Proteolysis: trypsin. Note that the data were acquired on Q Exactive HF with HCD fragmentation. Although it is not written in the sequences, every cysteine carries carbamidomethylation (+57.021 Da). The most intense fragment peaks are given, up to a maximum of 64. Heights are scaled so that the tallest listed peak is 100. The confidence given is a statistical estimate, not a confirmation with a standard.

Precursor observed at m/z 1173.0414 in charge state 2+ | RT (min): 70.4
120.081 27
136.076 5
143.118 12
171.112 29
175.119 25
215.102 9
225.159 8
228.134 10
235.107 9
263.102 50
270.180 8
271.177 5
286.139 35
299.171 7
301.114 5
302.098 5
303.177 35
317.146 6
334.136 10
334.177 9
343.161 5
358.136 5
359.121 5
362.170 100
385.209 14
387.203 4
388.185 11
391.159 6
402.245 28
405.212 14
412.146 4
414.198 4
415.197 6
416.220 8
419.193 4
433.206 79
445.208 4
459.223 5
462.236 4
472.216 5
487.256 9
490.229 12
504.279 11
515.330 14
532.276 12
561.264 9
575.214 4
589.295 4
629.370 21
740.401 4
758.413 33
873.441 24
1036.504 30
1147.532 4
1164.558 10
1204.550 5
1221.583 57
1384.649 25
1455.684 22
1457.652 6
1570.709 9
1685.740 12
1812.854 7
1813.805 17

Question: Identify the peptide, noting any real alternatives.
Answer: FDVAVGAN[+0.9840]DAYGQYDENLVQR
Match confidence: confident

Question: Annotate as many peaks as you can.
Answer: 120.081 F immonium | 136.076 Y immonium | 143.118 int VA-CO | 171.112 int VA | 175.119 y1 | 215.102 int DV | 228.134 int NL | 235.107 a2 | 263.102 b2 | 270.180 int VAV | 286.139 int DVA | 299.171 int AVGA | 302.098 int AN[+0.9840]D | 303.177 y2 | 334.177 a3 | 343.161 int VGAN[+0.9840] | 359.121 int DEN | 362.170 b3 | 385.209 int DVAV | 402.245 y3 | 405.212 a4 | 415.197 b4-H2O | 433.206 b4 | 504.279 a5 | 515.330 y4 | 532.276 b5 | 589.295 b6 | 629.370 y5 | 740.401 y6-H2O | 758.413 y6 | 873.441 y7 | 1036.504 y8 | 1147.532 y9-NH3 | 1164.558 y9 | 1204.550 y10-NH3 | 1221.583 y10 | 1384.649 y11 | 1455.684 y12 | 1570.709 y13 | 1685.740 y14 | 1813.805 y16

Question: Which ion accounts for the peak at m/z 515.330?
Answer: The signal at m/z 515.330 is annotated y4: the last 4 residues (LVQR), charge 1+.

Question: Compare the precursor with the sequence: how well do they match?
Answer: The expected m/z is 1173.0377, making the error +3.2 ppm.

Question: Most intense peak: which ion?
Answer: m/z: 362.170 | Ion: b3 | Description: the first 3 residues (FDV), charge 1+

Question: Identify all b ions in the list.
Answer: b2, b3, b4, b5 and b6.